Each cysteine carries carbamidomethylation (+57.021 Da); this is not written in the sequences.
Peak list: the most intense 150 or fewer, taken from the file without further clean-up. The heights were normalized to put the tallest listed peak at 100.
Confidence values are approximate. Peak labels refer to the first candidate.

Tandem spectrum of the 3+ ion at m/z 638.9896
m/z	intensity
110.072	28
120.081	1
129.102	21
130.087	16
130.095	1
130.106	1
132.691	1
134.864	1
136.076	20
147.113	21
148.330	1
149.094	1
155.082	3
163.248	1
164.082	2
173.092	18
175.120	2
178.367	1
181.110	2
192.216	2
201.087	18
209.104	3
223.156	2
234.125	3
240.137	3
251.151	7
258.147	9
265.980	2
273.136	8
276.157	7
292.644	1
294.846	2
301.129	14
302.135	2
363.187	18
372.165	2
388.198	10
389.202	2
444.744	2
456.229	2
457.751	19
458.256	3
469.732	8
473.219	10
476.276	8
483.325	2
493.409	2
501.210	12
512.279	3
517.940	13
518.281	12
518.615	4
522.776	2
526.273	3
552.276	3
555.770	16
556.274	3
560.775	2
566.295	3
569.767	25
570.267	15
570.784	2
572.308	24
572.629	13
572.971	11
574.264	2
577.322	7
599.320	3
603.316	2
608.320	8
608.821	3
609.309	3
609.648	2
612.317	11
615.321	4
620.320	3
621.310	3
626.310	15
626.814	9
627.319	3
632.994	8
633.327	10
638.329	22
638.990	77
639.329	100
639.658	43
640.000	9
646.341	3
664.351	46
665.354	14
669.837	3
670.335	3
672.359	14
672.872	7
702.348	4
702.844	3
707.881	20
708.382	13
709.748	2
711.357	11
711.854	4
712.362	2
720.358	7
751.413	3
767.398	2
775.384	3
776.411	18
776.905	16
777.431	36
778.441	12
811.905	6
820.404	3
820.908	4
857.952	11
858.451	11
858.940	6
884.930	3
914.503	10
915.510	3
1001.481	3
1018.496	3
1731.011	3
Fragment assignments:
m/z 147.113: y1
m/z 276.157: y2
m/z 363.187: y3
m/z 476.276: y4
m/z 577.322: y5
m/z 664.351: y6
m/z 777.431: y7
m/z 914.503: y8
m/z 457.751: y8 2+
m/z 608.320: y11 2+
m/z 672.359: y12 2+
m/z 707.881: y13 2+
m/z 776.411: y14 2+
m/z 517.940: y14 3+
m/z 857.952: y15 2+
m/z 201.087: b2
m/z 501.210: b4
m/z 1001.481: b9
m/z 569.767: b10 2+
m/z 626.310: b11 2+
m/z 669.837: b12 2+
m/z 720.358: b13 2+
m/z 820.404: b15 2+
m/z 884.930: b16 2+
m/z 129.102: y1-H2O
m/z 130.087: y1-NH3
m/z 258.147: y2-H2O
m/z 646.341: y6-H2O
m/z 599.320: y11-H2O 2+
m/z 767.398: y14-H2O 2+
m/z 711.357: b13-H2O 2+
m/z 811.905: b15-NH3 2+
m/z 173.092: a2
m/z 632.994: prec-H2O 3+
m/z 638.990: prec 3+
m/z 181.110: int HA-CO
m/z 209.104: int HA
m/z 223.156: int HL-CO
m/z 251.151: int HL
m/z 273.136: int YH-CO
m/z 301.129: int YH
m/z 302.135: int ATE
m/z 372.165: int YHA
m/z 389.202: int STLS
m/z 110.072: imm(H)
m/z 136.076: imm(Y)
m/z 130.106: y1-H2O 13C
m/z 458.256: y8 2+ 13C
m/z 570.267: b10 2+ 13C
m/z 608.821: y11 2+ 13C
m/z 626.814: b11 2+ 13C
m/z 627.319: b11 2+ 13C2
m/z 633.327: prec-H2O 3+ 13C
m/z 639.329: prec 3+ 13C
m/z 639.658: prec 3+ 13C2
m/z 665.354: y6 13C
m/z 670.335: b12 2+ 13C
m/z 708.382: y13 2+ 13C
m/z 711.854: b13-H2O 2+ 13C
m/z 778.441: y7 13C
m/z 820.908: b15 2+ 13C
m/z 858.451: y15 2+ 13C
m/z 915.510: y8 13C
Call: AEYHAKATEHLSTLSEK (confidence 0.99)
Calculated monoisotopic mass: 1913.9483 Da; Precursor error: -0.7 ppm; Intensity explained: 76%; From protein: Apolipoprotein A-I (APOA1, P02647); Neutral mass: 1913.947 Da; Order not shown by the fragments: A1-E2, A7-E9

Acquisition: Sample source (organism): Homo sapiens. The peptide ions were fragmented by HCD.